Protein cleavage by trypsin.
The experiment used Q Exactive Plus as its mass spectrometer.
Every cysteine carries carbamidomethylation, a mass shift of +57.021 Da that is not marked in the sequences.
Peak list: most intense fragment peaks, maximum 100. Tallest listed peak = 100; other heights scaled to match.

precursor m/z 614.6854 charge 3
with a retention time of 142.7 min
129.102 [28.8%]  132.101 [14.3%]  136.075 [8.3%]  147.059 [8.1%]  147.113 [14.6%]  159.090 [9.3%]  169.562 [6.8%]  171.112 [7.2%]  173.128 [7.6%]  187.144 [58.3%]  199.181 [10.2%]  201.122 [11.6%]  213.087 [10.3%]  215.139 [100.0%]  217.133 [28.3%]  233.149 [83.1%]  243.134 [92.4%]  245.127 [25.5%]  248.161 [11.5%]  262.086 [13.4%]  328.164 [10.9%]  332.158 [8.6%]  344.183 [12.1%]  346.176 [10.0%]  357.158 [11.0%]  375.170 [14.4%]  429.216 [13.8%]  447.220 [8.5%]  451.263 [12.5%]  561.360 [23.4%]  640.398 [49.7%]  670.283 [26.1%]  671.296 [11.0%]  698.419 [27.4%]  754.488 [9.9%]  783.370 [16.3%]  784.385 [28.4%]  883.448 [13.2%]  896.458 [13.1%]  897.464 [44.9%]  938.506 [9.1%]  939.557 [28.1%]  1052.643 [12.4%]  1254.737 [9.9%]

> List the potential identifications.
LETPFTTIQIHSLLTK, 0.99

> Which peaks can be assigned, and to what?
mz,ion
147.11,y1
248.16,y2
561.36,y5
698.42,y6
939.56,y8
1052.64,y9
1254.74,y11
243.13,b2
344.18,b3
129.10,y1-H2O
215.14,a2
328.16,internal-TPF-H2O
346.18,internal-TPF
447.22,internal-TPFT
451.26,internal-IHSL